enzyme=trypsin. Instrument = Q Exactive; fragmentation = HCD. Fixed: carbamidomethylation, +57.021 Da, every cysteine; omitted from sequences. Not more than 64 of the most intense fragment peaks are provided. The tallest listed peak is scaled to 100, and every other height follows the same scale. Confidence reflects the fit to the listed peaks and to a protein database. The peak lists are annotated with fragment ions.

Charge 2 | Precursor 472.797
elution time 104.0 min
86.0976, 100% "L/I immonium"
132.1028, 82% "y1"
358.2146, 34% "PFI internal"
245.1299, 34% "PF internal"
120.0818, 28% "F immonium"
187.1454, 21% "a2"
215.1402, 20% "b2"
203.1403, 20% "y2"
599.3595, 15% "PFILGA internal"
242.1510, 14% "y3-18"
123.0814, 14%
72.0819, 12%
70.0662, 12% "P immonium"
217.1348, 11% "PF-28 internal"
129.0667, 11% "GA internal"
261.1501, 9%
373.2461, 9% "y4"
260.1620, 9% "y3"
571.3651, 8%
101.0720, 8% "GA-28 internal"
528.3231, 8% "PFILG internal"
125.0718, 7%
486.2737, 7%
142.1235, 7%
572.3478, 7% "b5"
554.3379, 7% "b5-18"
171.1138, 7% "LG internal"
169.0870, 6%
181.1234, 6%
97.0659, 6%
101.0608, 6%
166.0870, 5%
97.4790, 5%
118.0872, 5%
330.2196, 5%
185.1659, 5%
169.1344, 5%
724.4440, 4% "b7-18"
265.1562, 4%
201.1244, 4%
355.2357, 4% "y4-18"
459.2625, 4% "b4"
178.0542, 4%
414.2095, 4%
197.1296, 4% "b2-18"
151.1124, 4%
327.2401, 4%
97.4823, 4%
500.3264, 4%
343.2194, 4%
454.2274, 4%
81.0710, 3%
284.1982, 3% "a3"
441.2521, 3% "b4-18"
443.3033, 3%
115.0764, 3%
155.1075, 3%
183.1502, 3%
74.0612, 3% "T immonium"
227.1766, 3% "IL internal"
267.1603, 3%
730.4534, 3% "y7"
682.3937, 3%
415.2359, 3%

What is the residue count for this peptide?
It contains 9 residues.

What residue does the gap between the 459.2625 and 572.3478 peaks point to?
Difference 113.0853, in line with leucine or isoleucine (L/I) (residue mass 113.0841).

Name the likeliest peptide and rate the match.
LTPFILGAL
Assignment confidence: secure
Competing matches: none in contention

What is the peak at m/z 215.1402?
You are looking at b2 at m/z 215.1402, which corresponds to the first 2 residues (LT), charge 1+.

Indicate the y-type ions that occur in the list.
y1, y2, y3, y4 and y7.